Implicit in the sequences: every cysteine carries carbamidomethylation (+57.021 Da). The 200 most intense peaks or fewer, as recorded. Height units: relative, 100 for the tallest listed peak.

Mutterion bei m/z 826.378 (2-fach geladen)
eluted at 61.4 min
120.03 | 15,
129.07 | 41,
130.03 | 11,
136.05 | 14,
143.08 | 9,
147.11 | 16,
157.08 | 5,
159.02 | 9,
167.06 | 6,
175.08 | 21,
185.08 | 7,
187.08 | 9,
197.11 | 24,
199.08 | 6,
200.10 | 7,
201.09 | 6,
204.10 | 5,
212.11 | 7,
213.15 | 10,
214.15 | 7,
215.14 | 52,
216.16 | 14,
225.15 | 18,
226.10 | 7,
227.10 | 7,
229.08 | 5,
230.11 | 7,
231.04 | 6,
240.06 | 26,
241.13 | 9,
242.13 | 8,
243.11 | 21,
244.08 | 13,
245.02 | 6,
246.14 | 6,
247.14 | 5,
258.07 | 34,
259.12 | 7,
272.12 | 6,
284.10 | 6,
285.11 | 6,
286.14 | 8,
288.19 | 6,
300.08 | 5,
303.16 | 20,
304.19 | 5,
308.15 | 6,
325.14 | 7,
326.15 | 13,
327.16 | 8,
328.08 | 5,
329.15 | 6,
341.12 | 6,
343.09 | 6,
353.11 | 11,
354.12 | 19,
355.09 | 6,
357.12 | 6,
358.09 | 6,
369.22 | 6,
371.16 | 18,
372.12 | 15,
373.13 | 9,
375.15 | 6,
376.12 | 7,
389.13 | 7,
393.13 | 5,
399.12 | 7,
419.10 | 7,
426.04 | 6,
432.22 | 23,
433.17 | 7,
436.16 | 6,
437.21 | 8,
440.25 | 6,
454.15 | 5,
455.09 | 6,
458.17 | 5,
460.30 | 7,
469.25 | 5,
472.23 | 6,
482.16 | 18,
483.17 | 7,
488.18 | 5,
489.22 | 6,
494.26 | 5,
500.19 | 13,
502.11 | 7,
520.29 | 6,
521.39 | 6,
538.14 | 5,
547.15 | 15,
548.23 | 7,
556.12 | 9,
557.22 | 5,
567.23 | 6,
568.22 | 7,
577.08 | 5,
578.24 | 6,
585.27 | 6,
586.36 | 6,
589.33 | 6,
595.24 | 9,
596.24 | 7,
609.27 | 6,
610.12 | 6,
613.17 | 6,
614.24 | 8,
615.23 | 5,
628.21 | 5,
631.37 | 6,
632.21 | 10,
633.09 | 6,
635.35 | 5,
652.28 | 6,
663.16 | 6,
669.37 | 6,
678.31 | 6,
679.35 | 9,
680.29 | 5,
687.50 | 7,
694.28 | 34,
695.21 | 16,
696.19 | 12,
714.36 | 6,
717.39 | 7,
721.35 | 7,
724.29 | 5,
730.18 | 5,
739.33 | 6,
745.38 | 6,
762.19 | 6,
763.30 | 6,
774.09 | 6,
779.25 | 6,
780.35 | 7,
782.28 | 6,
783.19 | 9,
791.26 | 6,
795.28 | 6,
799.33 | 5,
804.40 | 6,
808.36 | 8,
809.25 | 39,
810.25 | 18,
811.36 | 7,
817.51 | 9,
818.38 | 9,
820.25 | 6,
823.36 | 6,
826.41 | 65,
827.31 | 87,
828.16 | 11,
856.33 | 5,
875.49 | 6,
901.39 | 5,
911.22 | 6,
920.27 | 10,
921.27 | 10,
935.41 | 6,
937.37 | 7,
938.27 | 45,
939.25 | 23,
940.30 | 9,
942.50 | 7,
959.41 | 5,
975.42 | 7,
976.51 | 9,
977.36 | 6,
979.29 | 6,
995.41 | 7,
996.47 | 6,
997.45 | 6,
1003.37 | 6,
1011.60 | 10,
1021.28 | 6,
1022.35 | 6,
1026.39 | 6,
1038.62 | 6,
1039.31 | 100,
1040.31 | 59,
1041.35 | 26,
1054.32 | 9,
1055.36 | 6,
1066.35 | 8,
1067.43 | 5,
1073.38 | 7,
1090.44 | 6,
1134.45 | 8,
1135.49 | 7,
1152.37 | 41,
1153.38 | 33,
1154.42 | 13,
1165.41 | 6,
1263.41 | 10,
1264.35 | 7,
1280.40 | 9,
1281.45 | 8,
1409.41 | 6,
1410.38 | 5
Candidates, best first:
- EIEQLTEDFDEQR - very high
PTMs: none; Share of listed intensity explained: 35%; Backbone bonds with an ion: 11 of 12; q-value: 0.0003; Source protein: SH3 domain-containing protein (A0A913WQF3); Location: 632-644; Precursor neutral mass: 1650.741 Da; Stretches of unproven order: E1-I2
Peak assignments: 1039.31 y8 | 1040.31 y8 13C | 215.14 a2 | 938.27 y7 | 1152.37 y9 | 809.25 y6 | 694.28 y5 | 1153.38 y9 13C | 939.25 y7 13C | 432.22 y3 | 175.08 y1 | 243.11 b2 | 303.16 y2 | 354.12 b3-H2O | 810.25 y6 13C | 482.16 b4-H2O | 225.15 b2-H2O | 695.21 y5 13C | 547.15 y4 | 120.03 imm. F | 372.12 b3 | 500.19 b4 | 1280.40 y10 | 595.24 b5-H2O | 817.51 p-H2O(2+) | 1134.45 y9-H2O | 1281.45 y10 13C | 286.14 y2-NH3 | 548.23 y4 13C | 433.17 y3 13C | 1022.35 y8-NH3 | 355.09 b3-H2O 13C | 791.26 y6-H2O | 585.27 a5 | 714.36 b6 | 472.23 a4 | 157.08 y1-H2O

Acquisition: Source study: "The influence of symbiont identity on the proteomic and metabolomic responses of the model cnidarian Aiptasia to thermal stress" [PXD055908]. organism=Exaiptasia diaphana. Experimental condition: material: host tissue fraction (symbionts removed). The digesting enzyme was trypsin. Fragmentation: HCD; instrument: Orbitrap Fusion Lumos. MS2 resolution: low (0.5 m/z tolerance).